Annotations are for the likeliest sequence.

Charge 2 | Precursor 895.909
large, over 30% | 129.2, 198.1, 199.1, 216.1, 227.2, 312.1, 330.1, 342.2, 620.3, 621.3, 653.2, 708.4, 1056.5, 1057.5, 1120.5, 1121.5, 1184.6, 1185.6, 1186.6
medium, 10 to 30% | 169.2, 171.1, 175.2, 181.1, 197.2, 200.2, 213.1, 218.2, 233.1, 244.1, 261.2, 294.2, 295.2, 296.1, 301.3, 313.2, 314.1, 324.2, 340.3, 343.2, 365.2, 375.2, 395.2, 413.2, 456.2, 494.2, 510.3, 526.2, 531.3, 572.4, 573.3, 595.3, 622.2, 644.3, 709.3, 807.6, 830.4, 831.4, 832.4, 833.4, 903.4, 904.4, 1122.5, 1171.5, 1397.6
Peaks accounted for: y1-H2O (129.2) | b2-H2O (198.1) | b2-NH3 (199.1) | b2 (216.1) | y2 (218.2) | b3-H2O (312.1) | b3 (330.1) | y3 (365.2) | y4 (494.2) | y5 (595.3) | b6-H2O (653.2) | y6 (708.4) | y6 13C (709.3) | y7 (807.6) | y10 (1120.5) | y10 13C (1121.5)
What it could be:
1. QSNPEDPESVLTEM[Oxidation]AK: 0.99
Modifications: oxidation on M14
Matched intensity: 31%
Cleavages seen: 9 of 15
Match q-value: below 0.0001
Protein match: Oxidoreductase UcpA (ucpA, Q8XBJ4)
Residues: 199-214
Stretches of unproven order: Q1-S2, P4-D6, P7-S9, A15-K16

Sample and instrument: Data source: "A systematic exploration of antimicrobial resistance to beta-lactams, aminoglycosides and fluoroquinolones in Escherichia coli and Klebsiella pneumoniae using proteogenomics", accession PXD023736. Sampled organism(s): Escherichia coli. Recorded for this sample: material: cell pellet; medium: Mueller-Hinton II broth; time: overnight culture. The proteins had been digested by trypsin. MS2 spectra: HCD, acquired on Orbitrap Fusion Lumos. Fragment masses are of low resolution, good to about 0.5 m/z.